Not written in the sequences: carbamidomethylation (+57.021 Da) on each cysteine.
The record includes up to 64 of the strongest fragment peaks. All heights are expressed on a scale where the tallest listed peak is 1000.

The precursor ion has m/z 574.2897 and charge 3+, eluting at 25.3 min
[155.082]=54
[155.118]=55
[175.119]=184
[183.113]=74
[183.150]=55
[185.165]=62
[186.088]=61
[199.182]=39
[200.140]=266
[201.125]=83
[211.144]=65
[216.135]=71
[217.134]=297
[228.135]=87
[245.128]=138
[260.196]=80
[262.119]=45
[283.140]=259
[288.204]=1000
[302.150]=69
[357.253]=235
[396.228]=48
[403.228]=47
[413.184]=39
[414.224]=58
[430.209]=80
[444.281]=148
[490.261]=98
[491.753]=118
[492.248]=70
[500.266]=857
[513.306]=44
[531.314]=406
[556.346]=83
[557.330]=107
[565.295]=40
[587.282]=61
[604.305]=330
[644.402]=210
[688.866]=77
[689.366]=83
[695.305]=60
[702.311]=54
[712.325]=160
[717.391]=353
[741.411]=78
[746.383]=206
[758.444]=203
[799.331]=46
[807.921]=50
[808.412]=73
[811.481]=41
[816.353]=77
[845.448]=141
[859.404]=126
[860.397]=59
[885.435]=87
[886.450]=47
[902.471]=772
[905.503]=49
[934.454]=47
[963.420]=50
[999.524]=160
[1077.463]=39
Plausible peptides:
#1 SKQENDNFNISSPLK | 0.99
Mods: none | Cleavages seen: 10 of 14 | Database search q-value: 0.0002 | Precursor neutral mass: 1719.847 Da | Residues whose order the peaks leave open: S1-K2, Q3-N5, L14-K15
Peak annotations:
y2 +LK	260.20
y3 +P	357.25
y4 +S	444.28
y5 +S	531.31
y6 +I	644.40
y7 +N	758.44
y8 +F	905.50
b2 +SK	216.14
b5 +QEN	587.28
b6 +D	702.31
b7 +N	816.35
b8 +F	963.42
b9 +N	1077.46
y5-H2O	513.31
y7-NH3	741.41
y14-H2O++	808.41
b7-NH3	799.33
Likely interfering peptide: FPGQLNSDLR [z=2] - y1 175.12, b2 245.13, y2 288.20, b3 302.15, b4 430.21, y4 490.26, y5 604.31, y6 717.39, y7 845.45, b8 859.40, y8 902.47, y9 999.52

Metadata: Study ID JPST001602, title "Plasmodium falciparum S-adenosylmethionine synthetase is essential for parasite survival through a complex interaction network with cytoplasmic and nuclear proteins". Recorded for this sample: organism: Plasmodium falciparum; strain: NF54; extract: streptavidin pull-down of biotinylated proteins; method: nanoLC-MS/MS Orbitrap Exploris 480 DDA positive mode. The protease here was trypsin. MS2 fragmentation method: HCD.